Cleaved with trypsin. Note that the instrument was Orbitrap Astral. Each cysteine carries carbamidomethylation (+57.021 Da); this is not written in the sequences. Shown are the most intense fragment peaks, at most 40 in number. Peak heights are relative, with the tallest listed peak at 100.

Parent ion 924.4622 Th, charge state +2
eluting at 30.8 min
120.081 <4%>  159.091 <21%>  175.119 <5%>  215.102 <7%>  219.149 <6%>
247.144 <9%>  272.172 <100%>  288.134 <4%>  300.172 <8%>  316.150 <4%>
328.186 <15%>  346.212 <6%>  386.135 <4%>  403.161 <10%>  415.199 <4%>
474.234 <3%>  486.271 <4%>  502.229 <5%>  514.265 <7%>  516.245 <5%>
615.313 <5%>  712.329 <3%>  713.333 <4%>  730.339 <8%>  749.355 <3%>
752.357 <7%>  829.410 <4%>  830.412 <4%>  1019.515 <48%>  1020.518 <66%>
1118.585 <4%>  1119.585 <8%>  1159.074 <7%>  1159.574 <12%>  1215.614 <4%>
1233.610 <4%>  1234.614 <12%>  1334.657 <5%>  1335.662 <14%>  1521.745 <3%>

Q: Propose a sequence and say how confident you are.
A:
#1 VDIWTDVPGIYTTDPR, probability 99%

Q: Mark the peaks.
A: 159.091 [imm W]; 175.119 [y1]; 215.102 [b2]; 272.172 [y2]; 288.134 [internal-WT]; 300.172 [internal-IW]; 316.150 [internal-TDV]; 328.186 [b3]; 403.161 [internal-WTD]; 415.199 [internal-DIW]; 486.271 [a4]; 502.229 [internal-WTDV]; 514.265 [b4]; 516.245 [internal-DIWT]; 615.313 [b5]; 712.329 [b6-H2O]; 730.339 [b6]; 752.357 [y6]; 829.410 [b7]; 830.412 [b7 isotope]; 1019.515 [y9]; 1118.585 [y10]; 1233.610 [y11]; 1334.657 [y12]

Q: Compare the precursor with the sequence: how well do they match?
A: Calculated m/z: 924.4623; error: -0.2 ppm.

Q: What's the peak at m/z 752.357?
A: mz=752.357; ion=y6; description=the last 6 residues (YTTDPR), charge 1+

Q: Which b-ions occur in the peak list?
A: b2, b3, b4, b5, b6 and b7.

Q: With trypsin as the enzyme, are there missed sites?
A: None were missed.